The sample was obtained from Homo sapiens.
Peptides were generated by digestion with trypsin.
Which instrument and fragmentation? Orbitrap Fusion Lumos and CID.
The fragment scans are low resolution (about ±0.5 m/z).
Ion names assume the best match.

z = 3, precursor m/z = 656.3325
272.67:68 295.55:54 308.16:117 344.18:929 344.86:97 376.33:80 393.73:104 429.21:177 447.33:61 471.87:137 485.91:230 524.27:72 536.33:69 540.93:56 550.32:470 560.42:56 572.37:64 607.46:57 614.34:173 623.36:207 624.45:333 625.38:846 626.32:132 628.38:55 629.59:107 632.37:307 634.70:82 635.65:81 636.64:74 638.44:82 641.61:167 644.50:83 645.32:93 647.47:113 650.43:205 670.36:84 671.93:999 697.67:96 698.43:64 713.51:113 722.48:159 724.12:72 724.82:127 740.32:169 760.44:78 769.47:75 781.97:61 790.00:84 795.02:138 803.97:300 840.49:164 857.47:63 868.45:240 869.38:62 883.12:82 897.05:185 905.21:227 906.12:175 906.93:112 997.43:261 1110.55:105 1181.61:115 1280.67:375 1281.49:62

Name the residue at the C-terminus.
Arginine (R).

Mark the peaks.
344.18 b4 2+ or y2-NH3, 393.73 b5 2+, 429.21 b6 2+, 485.91 b7 2+, 524.27 y3, 550.32 b8 2+, 572.37 b3, 607.46 y4-H2O, 614.34 b9 2+, 625.38 y4, 626.32 y4 iso1, 650.43 prec-H2O 3+, 670.36 b4-NH3, 671.93 b10 2+, 713.51 b11-H2O 2+, 722.48 b11 2+, 740.32 y5, 769.47 b5-NH3, 795.02 b12-H2O 2+, 803.97 b12 2+, 840.49 b6-NH3, 857.47 b6, 868.45 y6, 869.38 y6 iso1, 897.05 b13 2+, 997.43 y7, 1110.55 y8, 1181.61 y9, 1280.67 y10, 1281.49 y10 iso1

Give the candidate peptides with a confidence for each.
[TMT6plex]-GREDVALEQDTYWR
Estimated confidence: very strong, 99%